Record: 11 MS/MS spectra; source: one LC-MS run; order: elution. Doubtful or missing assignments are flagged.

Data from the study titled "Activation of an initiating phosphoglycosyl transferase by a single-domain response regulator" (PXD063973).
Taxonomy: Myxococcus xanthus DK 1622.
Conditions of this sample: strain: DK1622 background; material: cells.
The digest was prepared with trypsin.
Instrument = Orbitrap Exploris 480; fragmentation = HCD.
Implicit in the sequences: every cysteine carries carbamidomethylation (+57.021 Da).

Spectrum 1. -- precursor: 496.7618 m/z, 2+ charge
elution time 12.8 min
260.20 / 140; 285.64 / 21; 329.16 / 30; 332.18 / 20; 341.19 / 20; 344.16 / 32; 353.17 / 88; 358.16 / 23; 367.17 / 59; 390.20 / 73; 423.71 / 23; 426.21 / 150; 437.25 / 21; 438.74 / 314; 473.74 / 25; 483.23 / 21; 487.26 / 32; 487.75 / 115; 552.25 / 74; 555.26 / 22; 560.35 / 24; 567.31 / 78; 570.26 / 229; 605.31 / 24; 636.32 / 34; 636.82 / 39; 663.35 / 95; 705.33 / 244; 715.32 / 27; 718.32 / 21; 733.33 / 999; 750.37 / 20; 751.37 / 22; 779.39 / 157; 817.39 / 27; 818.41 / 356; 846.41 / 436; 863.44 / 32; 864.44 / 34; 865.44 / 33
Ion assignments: no assignments
Possible peptides: no peptide assigned

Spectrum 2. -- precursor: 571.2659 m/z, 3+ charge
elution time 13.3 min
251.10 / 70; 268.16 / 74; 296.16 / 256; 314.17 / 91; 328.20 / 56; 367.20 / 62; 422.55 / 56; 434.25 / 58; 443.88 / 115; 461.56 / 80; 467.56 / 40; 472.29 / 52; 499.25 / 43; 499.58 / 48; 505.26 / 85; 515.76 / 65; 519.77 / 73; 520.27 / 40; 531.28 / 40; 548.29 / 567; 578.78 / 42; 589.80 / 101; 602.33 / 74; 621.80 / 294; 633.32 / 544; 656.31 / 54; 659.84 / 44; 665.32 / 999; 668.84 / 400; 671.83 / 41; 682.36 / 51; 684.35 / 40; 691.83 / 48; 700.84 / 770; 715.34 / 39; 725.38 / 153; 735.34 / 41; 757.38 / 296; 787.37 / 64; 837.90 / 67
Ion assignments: no assignments
Possible peptides: unknown

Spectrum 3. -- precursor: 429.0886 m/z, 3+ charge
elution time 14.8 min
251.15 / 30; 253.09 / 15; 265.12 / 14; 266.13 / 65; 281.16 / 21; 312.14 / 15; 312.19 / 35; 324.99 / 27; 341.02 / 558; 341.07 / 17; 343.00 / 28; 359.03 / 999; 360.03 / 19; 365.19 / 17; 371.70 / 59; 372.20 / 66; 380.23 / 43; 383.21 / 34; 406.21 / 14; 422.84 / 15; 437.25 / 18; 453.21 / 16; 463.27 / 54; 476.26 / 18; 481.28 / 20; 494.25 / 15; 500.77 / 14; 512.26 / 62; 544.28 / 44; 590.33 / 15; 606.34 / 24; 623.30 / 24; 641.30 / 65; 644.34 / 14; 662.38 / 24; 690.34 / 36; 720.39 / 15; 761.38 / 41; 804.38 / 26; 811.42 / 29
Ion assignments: no assignments
Possible peptides: no confident match

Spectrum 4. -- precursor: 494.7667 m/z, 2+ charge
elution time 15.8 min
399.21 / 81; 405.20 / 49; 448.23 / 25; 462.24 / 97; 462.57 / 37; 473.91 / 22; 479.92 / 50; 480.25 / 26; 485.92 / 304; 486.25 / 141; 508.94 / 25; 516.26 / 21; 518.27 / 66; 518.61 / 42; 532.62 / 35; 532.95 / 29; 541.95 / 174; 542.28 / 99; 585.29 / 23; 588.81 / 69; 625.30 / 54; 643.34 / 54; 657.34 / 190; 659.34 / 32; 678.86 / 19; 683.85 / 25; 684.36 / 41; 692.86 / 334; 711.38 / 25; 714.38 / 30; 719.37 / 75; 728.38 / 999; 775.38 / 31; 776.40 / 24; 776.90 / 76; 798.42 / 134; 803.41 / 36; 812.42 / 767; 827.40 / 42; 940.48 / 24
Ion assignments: no assignments
Possible peptides: none found

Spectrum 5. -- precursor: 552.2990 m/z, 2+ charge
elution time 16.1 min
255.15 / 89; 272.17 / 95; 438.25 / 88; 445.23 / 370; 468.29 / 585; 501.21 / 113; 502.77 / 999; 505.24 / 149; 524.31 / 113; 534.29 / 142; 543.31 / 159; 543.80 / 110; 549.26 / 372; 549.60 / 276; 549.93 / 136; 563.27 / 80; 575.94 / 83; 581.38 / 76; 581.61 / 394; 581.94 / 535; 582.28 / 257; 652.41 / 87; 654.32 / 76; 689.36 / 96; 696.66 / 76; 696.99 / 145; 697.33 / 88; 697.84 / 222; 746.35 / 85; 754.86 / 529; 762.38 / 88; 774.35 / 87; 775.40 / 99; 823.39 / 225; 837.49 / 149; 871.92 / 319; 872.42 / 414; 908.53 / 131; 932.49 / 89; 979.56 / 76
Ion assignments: no assignments
Possible peptides: no peptide assigned

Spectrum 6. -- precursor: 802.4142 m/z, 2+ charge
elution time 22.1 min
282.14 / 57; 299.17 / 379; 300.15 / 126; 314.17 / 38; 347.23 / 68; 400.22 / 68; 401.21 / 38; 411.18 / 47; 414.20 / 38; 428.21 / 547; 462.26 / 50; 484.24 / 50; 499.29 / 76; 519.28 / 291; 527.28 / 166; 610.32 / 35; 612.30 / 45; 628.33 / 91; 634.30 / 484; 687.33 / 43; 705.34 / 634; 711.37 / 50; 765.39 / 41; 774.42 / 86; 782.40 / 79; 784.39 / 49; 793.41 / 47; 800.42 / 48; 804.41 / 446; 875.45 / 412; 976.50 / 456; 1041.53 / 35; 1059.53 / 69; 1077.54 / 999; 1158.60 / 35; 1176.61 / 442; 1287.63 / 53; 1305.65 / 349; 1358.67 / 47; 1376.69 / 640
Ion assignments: no assignments
Possible peptides: no peptide assigned

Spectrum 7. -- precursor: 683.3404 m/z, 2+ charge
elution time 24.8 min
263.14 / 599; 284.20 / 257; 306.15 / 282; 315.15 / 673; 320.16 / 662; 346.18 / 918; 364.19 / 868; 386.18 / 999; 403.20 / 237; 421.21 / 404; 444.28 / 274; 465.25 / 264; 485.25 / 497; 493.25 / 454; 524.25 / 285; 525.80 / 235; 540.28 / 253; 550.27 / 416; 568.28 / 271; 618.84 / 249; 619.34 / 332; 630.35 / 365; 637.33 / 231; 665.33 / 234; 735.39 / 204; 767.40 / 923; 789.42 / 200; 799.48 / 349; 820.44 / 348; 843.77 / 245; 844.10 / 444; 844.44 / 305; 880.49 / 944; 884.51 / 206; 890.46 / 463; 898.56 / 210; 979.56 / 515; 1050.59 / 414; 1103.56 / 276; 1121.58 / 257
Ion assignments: no assignments
Possible peptides: no confident match

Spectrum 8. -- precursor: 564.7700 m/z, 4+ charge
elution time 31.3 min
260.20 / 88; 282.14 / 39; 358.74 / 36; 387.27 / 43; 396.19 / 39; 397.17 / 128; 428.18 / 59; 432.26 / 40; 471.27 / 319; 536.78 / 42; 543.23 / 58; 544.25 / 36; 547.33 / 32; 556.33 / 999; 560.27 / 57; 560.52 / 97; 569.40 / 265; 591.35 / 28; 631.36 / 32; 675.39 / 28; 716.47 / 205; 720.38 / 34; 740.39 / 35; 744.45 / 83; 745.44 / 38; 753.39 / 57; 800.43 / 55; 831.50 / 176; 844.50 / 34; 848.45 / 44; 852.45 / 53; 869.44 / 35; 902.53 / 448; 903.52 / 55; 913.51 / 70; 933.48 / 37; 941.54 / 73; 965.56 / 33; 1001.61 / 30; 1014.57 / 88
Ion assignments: no assignments
Possible peptides: no confident match
Part of the spectrum fits: QVADFPLVLK [z=2] - y2 (260.20), y5 (569.40), y6 (716.47), y7 (831.50), y8 (902.53), y9 (1001.61)

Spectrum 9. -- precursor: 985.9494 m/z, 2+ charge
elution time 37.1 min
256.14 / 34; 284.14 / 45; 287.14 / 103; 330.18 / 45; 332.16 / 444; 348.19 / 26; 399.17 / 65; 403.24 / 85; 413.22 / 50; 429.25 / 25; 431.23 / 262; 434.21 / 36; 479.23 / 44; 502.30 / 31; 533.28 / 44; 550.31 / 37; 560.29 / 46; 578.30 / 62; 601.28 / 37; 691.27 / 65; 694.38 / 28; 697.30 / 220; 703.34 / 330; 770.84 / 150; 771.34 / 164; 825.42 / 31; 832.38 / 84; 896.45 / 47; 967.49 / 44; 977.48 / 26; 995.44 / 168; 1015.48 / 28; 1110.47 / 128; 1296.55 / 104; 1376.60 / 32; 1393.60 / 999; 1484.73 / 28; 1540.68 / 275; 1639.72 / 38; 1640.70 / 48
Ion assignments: no assignments
Possible peptides: no confident match

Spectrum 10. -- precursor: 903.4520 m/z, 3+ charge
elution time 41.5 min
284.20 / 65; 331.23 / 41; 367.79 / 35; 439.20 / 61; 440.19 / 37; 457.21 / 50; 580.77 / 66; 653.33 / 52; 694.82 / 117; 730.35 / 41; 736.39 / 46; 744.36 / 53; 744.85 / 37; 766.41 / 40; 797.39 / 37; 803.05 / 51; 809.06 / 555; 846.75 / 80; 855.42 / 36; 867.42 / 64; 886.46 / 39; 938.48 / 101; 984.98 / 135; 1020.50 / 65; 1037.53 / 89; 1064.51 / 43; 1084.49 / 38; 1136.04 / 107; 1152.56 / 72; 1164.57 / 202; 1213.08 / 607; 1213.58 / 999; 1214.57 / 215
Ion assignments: no assignments
Possible peptides: no reliable match

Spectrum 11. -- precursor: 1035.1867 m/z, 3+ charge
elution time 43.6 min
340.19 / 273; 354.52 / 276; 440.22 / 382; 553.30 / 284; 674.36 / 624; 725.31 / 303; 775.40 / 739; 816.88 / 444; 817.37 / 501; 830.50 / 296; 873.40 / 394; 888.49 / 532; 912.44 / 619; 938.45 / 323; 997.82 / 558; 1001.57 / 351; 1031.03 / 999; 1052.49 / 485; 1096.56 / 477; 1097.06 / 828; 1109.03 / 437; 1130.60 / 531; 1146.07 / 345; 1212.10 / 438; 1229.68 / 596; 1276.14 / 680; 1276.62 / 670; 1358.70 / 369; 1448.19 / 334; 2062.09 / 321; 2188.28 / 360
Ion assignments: no assignments
Possible peptides: not identified